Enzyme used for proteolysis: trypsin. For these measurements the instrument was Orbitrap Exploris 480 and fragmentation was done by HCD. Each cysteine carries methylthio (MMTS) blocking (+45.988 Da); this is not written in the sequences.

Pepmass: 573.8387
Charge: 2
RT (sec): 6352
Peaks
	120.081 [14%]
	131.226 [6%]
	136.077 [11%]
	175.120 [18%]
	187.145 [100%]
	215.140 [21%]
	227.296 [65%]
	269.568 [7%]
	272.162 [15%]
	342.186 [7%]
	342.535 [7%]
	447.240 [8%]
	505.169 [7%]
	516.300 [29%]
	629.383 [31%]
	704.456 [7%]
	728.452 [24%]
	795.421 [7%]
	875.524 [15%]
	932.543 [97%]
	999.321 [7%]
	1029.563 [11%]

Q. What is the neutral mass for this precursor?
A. With 1.00728 as the proton mass, (m/z − 1.00728) × 2 = 1145.663 Da.

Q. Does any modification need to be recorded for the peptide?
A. The answer is no.

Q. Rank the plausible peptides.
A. TLGFVLPMLR (confident, 99%)

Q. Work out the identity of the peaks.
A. a2+ 187.145, y8+ 932.543, y5+ 629.383, y4+ 516.300, y6+ 728.452, b2+ 215.140, y1+ 175.120, y7+ 875.524, b3+ 272.162, imm. F 120.081, LPM internal 342.186

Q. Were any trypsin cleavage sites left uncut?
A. Missed cleavages: none.

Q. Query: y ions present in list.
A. y1, y4, y5, y6, y7 and y8.

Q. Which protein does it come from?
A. DEAD-box ATP-dependent RNA helicase 42 (RH42, Q8H0U8), residues 580 to 589; it is shared, with other genes numbering 8.